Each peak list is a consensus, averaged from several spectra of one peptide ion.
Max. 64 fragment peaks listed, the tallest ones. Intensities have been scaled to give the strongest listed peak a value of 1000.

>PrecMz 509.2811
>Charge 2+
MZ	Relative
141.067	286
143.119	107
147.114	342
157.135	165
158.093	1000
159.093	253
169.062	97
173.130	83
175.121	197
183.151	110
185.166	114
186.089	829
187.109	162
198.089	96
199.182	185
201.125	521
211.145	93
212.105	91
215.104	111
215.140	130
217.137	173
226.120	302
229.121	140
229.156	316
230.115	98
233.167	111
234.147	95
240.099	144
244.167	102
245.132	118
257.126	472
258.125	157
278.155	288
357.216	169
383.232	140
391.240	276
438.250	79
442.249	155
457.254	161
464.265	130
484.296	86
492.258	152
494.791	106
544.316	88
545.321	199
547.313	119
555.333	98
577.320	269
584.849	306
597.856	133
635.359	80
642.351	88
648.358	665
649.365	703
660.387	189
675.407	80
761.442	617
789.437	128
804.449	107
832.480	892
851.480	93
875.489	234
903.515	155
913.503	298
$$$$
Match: NAAIAWLMK
Chance of being right: 99%
Could also be: none
Modifications: none
Formula: C47H76N12O11S
Explained intensity: 48%
Backbone bonds with an ion: 8 of 8
Order not fixed by the main ion series: none
Assignments: a2 = 158.093, y7 = 832.480, b2 = 186.089, y5 = 648.358, y6 = 761.442, b3 = 257.126, y1 = 147.114, y2 = 278.155, y3 = 391.240, y4 = 577.320, immonium W = 159.093, int LM-CO = 217.137, int AW = 258.125, int AIAW = 442.249, y8 = 903.515, b3-NH3 = 240.099, int LM = 245.132, b2-NH3 = 169.062, int IAWL = 484.296

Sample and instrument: Species of origin: Escherichia coli. Fragmentation technique: HCD.